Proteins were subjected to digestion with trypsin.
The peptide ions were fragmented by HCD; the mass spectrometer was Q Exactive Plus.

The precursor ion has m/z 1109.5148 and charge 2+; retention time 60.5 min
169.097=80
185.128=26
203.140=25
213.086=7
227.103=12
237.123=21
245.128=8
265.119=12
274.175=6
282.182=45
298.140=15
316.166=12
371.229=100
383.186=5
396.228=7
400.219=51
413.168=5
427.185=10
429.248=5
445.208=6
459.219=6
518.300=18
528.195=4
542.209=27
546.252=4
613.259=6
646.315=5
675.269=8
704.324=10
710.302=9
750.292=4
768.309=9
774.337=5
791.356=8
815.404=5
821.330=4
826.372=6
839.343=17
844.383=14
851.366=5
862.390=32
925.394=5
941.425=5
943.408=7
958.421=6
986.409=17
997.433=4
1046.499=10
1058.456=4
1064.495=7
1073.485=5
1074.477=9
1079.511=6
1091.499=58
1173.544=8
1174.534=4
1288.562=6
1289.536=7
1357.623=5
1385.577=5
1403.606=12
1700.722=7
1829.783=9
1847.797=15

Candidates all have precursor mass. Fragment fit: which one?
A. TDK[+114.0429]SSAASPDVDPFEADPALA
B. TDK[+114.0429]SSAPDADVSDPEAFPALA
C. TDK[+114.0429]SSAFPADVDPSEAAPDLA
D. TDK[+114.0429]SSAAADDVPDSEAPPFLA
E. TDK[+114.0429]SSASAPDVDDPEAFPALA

Pick E, TDK[+114.0429]SSASAPDVDDPEAFPALA. Totals of matched b and y ions: 11 for A, 11 for B, 4 for C, 4 for D and 15 for E.

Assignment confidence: 99%
Fragment ions: 185.128 = y2-H2O | 203.140 = y2 | 274.175 = y3 | 282.182 = internal PAL | 298.140 = internal PEA | 316.166 = internal AFP | 371.229 = y4 | 413.168 = internal DPEA | 427.185 = internal PDVD | 429.248 = internal FPAL | 445.208 = internal DK[+114.0429]S | 459.219 = b3 | 518.300 = y5 | 542.209 = internal PDVDD | 546.252 = b4 | 704.324 = b6 | 774.337 = b7-NH3 | 791.356 = b7 | 844.383 = b8-H2O | 862.390 = b8 | 941.425 = b9-H2O | 1074.477 = b10 | 1173.544 = b11 | 1288.562 = b12 | 1385.577 = b13-H2O | 1403.606 = b13 | 1700.722 = b16 | 1829.783 = b17-H2O | 1847.797 = b17